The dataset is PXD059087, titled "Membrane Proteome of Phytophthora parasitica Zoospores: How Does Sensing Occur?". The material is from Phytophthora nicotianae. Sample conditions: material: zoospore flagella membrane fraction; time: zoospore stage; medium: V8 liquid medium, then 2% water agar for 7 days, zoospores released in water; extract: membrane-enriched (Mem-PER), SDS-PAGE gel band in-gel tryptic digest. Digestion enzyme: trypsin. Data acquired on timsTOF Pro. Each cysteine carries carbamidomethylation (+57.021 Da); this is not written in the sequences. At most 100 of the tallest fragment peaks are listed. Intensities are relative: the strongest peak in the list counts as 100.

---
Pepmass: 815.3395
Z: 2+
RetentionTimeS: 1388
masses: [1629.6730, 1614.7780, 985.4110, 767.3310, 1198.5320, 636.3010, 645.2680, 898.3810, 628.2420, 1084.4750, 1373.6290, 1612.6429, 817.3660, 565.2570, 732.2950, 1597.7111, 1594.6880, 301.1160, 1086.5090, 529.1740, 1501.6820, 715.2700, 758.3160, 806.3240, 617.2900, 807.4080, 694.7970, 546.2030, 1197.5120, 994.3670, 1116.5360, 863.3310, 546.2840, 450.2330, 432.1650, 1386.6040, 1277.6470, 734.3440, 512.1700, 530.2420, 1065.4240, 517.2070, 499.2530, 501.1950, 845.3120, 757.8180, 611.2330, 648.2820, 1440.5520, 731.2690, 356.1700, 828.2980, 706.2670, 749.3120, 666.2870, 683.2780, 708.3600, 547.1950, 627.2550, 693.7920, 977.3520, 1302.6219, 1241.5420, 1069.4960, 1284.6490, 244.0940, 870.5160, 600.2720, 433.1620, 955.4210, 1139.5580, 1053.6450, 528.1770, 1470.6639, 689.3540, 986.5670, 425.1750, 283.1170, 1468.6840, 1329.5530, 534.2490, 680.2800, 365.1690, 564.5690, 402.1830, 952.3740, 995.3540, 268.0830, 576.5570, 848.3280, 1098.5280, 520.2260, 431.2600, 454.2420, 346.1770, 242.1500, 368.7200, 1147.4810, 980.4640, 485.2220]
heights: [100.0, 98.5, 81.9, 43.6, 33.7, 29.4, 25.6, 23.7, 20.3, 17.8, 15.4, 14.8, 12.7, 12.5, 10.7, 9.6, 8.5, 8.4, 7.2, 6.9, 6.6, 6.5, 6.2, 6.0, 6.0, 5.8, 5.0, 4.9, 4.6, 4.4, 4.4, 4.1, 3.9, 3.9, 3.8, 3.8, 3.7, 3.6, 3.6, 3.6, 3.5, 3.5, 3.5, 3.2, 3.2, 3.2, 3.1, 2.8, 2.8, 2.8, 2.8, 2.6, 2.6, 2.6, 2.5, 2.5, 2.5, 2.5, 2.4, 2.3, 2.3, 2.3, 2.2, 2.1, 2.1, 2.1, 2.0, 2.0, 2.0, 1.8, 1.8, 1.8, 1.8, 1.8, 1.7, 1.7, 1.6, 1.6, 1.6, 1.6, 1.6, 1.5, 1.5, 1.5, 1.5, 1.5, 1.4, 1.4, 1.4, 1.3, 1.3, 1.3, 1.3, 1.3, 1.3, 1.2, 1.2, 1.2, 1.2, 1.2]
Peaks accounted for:
450.2330 → y4+
565.2570 → y5+
636.3010 → y6+
767.3310 → y7+
898.3810 → y8+
985.4110 → y9+
1084.4750 → y10+
1198.5320 → y11+
1329.5530 → y12+
1386.6040 → y13+
693.7920 → y13++
757.8180 → y14++
244.0940 → b2+
301.1160 → b3+
546.2030 → b5+
645.2680 → b6+
732.2950 → b7+
863.3310 → b8+
994.3670 → b9+
1065.4240 → b10+
346.1770 → y3-NH3+
749.3120 → y7-H2O+
528.1770 → b5-H2O+
529.1740 → b5-NH3+
627.2550 → b6-H2O+
628.2420 → b6-NH3+
715.2700 → b7-NH3+
845.3120 → b8-H2O+
977.3520 → b9-NH3+
806.3240 → p-H2O++
1629.6730 → p+
402.1830 → int. GMNV
Assignment: DQGMNVSMMADSTSR, 99%
Modified residues: none
Chemical formula: C61H104N20O26S3
Theoretical neutral mass: 1628.6593 Da
Intensity explained: 60%
Backbone bonds with an ion: 11 of 14
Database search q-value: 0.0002
Taxon: Phytophthora nicotianae
Observed mass: 1628.664 Da
Order taken from the database: S12-R15